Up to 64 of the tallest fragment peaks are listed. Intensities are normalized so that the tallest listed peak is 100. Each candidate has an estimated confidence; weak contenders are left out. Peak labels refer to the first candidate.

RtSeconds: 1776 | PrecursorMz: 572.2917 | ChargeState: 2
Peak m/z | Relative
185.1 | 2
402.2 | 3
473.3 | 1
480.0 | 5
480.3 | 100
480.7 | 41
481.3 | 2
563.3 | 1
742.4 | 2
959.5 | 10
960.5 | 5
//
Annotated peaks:
- y4, 402.2
- y5, 473.3
- y9, 959.5
- y9++, 480.3
- b2, 185.1
- b7, 742.4
- y9 isotope, 960.5
Likeliest peptide: AIPC[Carbamidomethyl]TQAPSAK - 90%
Mods: carbamidomethylation on C4
Monoisotopic mass: 1142.5754 Da
Mass error: -5.7 ppm
Explained intensity: 71%
Backbone bonds with an ion: 3 of 10
From protein: F-ATPase gamma subunit (AB1Y20_023323, A0AB34JGA5)
Protein's organism: Prymnesium parvum

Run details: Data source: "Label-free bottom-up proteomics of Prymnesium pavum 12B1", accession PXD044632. Species: Prymnesium parvum. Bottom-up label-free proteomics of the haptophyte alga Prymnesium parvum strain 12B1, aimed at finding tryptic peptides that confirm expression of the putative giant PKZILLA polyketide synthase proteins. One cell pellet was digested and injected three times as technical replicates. Sample details: strain: 12B1; material: lyophilized cell pellet; extract: tryptic peptides (urea/SDS lysate). The digest was prepared with trypsin. Instrument = Orbitrap Fusion; fragmentation = CID. Low-resolution MS/MS; allow 0.5 m/z on fragment masses.